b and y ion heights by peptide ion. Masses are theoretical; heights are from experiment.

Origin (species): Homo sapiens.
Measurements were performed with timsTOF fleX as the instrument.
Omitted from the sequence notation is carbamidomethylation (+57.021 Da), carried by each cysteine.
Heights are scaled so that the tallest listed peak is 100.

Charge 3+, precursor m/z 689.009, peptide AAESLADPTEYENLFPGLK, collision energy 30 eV
540.790 48 y9²⁺
561.340 47 y5
658.304 76 b7
761.875 100 y13²⁺
788.466 11 y7
856.405 39 b9
917.509 54 y8
1080.572 68 y9
1148.511 82 b11
1277.553 86 b12

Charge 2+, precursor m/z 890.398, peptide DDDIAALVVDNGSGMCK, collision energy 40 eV
307.143 36 y2
346.088 30 b3
438.184 44 y3
459.172 10 b4
495.205 23 y4
530.209 44 b5
582.237 22 y5
601.246 74 b6
639.259 26 y6
714.330 100 b7
753.302 31 y7
813.399 51 b8
868.329 42 y8
912.467 30 b9
967.397 66 y9
1027.494 19 b10
1066.466 39 y10
1179.550 37 y11
1198.559 24 b12
1250.587 59 y12
1285.591 22 b13
1321.624 43 y13
1342.612 24 b14

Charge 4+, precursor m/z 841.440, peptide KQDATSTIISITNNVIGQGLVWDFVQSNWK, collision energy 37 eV
333.192 22 y2
372.188 24 b3
381.201 28 y6²⁺
423.222 30 b8²⁺
443.225 25 b4
447.235 37 y3
454.735 32 y7²⁺
479.764 30 b9²⁺
512.248 34 y8²⁺
523.280 29 b10²⁺
534.267 29 y4
544.273 24 b5
579.822 35 b11²⁺
605.288 27 y9²⁺
630.346 36 b12²⁺
631.305 24 b6
654.822 22 y10²⁺
662.326 100 y5
687.367 24 b13²⁺
711.364 7 y11²⁺
732.352 70 b7
744.389 37 b14²⁺
761.394 76 y6
793.923 68 b15²⁺
803.904 45 y13²⁺
832.415 33 y14²⁺
845.436 43 b8
850.465 21 b16²⁺
878.976 22 b17²⁺
888.957 36 y15²⁺
908.462 50 y7
938.491 21 y16²⁺
943.005 23 b18²⁺
958.520 43 b9
971.516 50 b19²⁺
995.513 19 y17²⁺
1023.489 76 y8
1028.058 25 b20²⁺
1045.552 30 b10
1052.534 32 y18²⁺
1077.592 13 b21²⁺
1103.058 18 y19²⁺
1158.636 59 b11
1170.632 16 b22²⁺
1203.116 17 y21²⁺
1209.569 73 y9
1228.145 20 b23²⁺
1259.658 7 y22²⁺
1259.684 15 b12
1301.679 22 b24²⁺
1308.637 38 y10
1373.727 4 b13
1478.743 8 y12

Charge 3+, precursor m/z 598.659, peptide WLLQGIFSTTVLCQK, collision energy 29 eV
300.171 93 b2
374.705 100 y6²⁺
413.255 55 b3
435.202 55 y3
541.313 42 b4
548.286 66 y4
598.335 38 b5
598.821 53 y10²⁺
647.354 43 y5
711.419 45 b6
748.402 57 y6
849.450 17 y7
858.487 22 b7
936.482 41 y8
945.519 40 b8
1046.567 43 b9
1083.550 20 y9

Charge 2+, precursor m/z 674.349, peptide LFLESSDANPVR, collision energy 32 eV
374.244 100 b3
671.347 44 y6
758.379 58 y7
845.411 52 y8
974.454 50 y9
977.457 21 b9
1087.538 68 y10
1173.579 50 b11
1234.606 58 y11

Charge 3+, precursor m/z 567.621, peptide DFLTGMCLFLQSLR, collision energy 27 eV
263.103 60 b2
375.235 85 y3
382.227 41 y6²⁺
477.234 77 b4
503.294 54 y4
518.784 31 y8²⁺
534.256 29 b5
584.304 61 y9²⁺
612.815 61 y10²⁺
616.378 100 y5
665.296 50 b6
719.881 58 y12²⁺
763.446 63 y6
825.327 16 b7
876.530 54 y7
938.411 42 b8
1036.561 46 y8
1085.479 40 b9

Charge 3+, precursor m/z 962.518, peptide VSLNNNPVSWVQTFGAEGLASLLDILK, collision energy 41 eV
488.308 71 y4
528.278 27 b5
601.392 53 y5
642.321 75 b6
714.476 11 y6
801.508 30 y7
838.442 15 b8
838.467 40 y16²⁺
872.545 62 y8
888.001 78 y17²⁺
925.474 55 b9
985.629 29 y9
1042.651 59 y10
1111.553 68 b10
1171.693 100 y11
1210.621 42 b11
1299.752 42 y13

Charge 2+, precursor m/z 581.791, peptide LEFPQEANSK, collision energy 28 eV
243.134 36 b2
348.188 39 y3
390.202 32 b3
419.225 72 y4
487.255 28 b4
548.267 50 y5
615.314 29 b5
676.326 32 y6
744.356 20 b6
773.379 59 y7
920.447 100 y8
1016.468 33 b9
1049.490 12 y9

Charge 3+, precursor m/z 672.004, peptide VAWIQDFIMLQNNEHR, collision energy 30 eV
312.178 36 y2
357.192 43 b3
441.220 6 y3
470.276 35 b4
521.248 30 y8²⁺
555.263 16 y4
577.790 25 y9²⁺
598.335 24 b5
651.325 30 y10²⁺
669.306 32 y5
708.838 55 y11²⁺
772.867 100 y12²⁺
797.365 13 y6
829.409 28 y13²⁺
860.430 11 b7
910.449 18 y7
922.449 29 y14²⁺
957.968 55 y15²⁺
1041.489 4 y8
1104.555 3 b9
1154.573 20 y9
1301.642 13 y10
1416.669 3 y11
1544.727 4 y12